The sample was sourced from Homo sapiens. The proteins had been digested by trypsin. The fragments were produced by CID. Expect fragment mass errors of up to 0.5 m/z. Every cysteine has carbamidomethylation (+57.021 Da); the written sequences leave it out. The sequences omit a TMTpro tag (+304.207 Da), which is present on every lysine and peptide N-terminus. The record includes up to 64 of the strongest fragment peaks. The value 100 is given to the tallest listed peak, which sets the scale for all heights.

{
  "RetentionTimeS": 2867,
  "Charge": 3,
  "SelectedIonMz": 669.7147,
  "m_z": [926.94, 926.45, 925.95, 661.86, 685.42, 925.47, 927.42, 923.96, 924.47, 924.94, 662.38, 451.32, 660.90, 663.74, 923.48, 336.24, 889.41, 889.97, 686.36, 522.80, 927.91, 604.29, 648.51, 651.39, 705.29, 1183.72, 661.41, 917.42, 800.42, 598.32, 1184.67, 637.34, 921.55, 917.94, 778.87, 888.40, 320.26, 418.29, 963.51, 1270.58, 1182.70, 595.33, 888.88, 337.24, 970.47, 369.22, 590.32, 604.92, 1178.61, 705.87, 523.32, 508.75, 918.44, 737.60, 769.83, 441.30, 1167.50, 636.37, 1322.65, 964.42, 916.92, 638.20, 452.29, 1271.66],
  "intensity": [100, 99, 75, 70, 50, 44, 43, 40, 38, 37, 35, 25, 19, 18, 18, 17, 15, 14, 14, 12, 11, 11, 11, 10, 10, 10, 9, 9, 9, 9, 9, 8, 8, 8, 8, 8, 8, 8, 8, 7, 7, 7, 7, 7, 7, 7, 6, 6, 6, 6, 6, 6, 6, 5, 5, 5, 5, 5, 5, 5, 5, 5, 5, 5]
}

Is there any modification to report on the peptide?
Nope.

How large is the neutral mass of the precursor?
In daltons, 2006.122, from (m/z − 1.00728) × 3.

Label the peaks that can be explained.
661.86 = b6 2+, 685.42 = y3, 451.32 = y1, 663.74 = p-H2O 3+, 686.36 = y3 isotope, 522.80 = b4 2+, 604.29 = b5 2+, 705.29 = b7 2+, 800.42 = y4, 598.32 = y2, 778.87 = b8 2+, 963.51 = y5, 1270.58 = y8, 595.33 = b5-H2O 2+, 369.22 = b1 2+, 737.60 = b1, 441.30 = b3 2+, 1322.65 = b6, 964.42 = y5 isotope, 452.29 = y1 isotope, 1271.66 = y8 isotope

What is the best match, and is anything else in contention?
#1 KGSYYDSFK (near certain, 99%)

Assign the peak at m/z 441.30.
The m/z 441.30 peak is b3 2+, meaning the first 3 residues (KGS), charge 2+.

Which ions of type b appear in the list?
b1, b3, b4, b5, b6, b7 and b8.